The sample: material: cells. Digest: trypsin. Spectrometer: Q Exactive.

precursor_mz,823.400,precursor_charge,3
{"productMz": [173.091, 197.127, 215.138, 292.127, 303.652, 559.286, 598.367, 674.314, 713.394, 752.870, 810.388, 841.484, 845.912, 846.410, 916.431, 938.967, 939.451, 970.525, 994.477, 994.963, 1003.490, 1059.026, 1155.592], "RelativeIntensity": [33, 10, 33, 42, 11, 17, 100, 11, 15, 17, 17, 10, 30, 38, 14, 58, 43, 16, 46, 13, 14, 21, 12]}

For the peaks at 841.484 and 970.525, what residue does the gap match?
For a gap of 129.041, the match is glutamate (E), with residue mass 129.043.

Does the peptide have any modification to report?
No.

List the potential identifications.
TAYQQSVADYWNAEKDPVNLR (0.99)

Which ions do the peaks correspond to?
- y5, 598.367
- y16²⁺, 938.967
- y17-NH3²⁺, 994.477
- YQ internal, 292.127
- y14²⁺ iso1, 846.410
- b2, 173.091
- y14²⁺, 845.912
- y12²⁺, 752.870
- y13²⁺, 810.388
- y8, 970.525
- y6, 713.394
- y10, 1155.592
- y7, 841.484
- PV internal, 197.127

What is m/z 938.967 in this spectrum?
The signal at m/z 938.967 is annotated y16²⁺: the last 16 residues (SVADYWNAEKDPVNLR), charge 2+.